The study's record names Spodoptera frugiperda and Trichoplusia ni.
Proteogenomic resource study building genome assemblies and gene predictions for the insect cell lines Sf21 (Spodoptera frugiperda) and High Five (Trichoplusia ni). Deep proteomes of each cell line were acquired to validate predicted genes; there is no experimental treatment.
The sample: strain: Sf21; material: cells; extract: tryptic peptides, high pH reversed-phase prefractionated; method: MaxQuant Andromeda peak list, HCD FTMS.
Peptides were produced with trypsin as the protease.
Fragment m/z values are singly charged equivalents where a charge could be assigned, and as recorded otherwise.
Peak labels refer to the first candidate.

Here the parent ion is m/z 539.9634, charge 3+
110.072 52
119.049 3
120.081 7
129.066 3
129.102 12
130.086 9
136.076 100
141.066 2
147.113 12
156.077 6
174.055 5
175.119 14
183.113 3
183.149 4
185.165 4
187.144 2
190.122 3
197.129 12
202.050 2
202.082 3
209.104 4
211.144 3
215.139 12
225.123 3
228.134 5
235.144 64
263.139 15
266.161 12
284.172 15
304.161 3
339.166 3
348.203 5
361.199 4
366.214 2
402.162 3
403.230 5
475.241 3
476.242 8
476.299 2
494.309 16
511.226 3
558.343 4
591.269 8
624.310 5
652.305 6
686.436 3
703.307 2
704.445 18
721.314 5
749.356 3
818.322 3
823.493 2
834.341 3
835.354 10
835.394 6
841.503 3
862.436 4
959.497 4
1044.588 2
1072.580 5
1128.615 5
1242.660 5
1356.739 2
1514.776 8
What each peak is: 147.113 [y1]; 284.172 [y2]; 494.309 [y4]; 704.445 [y6]; 841.503 [y7]; 1128.615 [y10]; 1242.660 [y11]; 263.139 [b2]; 129.102 [y1-H2O]; 130.086 [y1-NH3]; 266.161 [y2-H2O]; 476.299 [y4-H2O]; 235.144 [a2]; 183.149 [internal-PL-CO]; 202.082 [internal-NS]; 209.104 [internal-AH]; 211.144 [internal-PL]; 228.134 [internal-IN]; 348.203 [internal-HPL]; 402.162 [internal-NSEA]; 558.343 [internal-PLPIH]; 110.072 [immonium H]; 136.076 [immonium Y]
Assignment: YVINSEAHPLPIHK [almost certain]
Elemental formula: C75H116N20O20 | Residues whose order the peaks leave open: Y1-V2, S5-A7, P9-L10, P11-I12